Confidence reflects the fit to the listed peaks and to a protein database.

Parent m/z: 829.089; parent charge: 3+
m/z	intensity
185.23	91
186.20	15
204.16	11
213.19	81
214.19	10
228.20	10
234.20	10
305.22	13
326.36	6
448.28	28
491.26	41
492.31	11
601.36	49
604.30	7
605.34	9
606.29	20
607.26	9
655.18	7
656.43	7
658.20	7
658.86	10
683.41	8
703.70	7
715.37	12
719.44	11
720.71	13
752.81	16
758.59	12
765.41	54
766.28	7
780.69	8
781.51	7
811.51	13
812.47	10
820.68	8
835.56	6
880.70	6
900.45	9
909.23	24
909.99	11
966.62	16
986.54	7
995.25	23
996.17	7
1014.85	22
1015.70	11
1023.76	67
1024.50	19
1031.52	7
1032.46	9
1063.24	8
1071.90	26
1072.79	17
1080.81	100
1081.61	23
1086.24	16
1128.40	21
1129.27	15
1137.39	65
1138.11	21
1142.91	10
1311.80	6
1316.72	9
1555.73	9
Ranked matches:
1. LVINGGNGTVEDRKPSELN(deam)GEASK - 98%
PTMs: deamidation on N19; Monoisotopic mass: 2484.2456 Da; Matched intensity: 51%; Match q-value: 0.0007; Protein match: CD44 antigen (Cd44, P15379); Residues: 718-741; Species: Mus musculus; Measured neutral mass: 2484.245 Da
Ions assigned:
185.23: a(2)
213.19: b(2)
234.20: y(2)
305.22: y(3)
326.36: b(3)
491.26: y(5)
492.31: y(5)+i
606.29: y(6)
607.26: y(6)+i
658.86: y(12)²⁺
719.44: y(7)
720.71: y(21)³⁺
758.59: y(22)³⁺
900.45: y(17)-H2O²⁺
966.62: y(18)²⁺
995.25: y(19)²⁺
1023.76: y(20)²⁺
1032.46: y(10)
1080.81: y(21)²⁺
1137.39: y(22)²⁺
1316.72: y(12)

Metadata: The sample was prepared from Mus musculus. Conditions of this sample: material: pancreatic cancer cells; genotype: wild type (parental); extract: cell surface biotinylation enrichment. Protease for the digest: trypsin. Which instrument and fragmentation? Orbitrap Fusion Lumos and HCD. Fragments were measured at unit resolution, so match them within 0.5 m/z.